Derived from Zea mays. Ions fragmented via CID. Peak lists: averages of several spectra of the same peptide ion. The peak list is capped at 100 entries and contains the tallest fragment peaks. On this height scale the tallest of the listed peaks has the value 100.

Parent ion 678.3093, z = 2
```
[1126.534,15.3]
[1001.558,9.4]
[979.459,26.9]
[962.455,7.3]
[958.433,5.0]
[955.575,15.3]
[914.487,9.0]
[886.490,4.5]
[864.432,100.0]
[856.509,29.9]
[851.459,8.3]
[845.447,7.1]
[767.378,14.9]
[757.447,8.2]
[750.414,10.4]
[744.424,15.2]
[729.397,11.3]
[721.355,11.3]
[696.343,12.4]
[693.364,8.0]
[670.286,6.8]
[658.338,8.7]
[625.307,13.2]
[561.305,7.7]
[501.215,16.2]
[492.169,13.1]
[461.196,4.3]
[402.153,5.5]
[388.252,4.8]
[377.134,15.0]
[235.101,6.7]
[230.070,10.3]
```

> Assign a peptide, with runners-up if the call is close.
1) NDFDPAAYDSLK | 0.99

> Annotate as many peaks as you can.
b2 at 230.070; int AY at 235.101; b3 at 377.134; b4 at 492.169; y5 at 625.307; y6 at 696.343; y7 at 767.378; y8 at 864.432; y9 at 979.459; y10 at 1126.534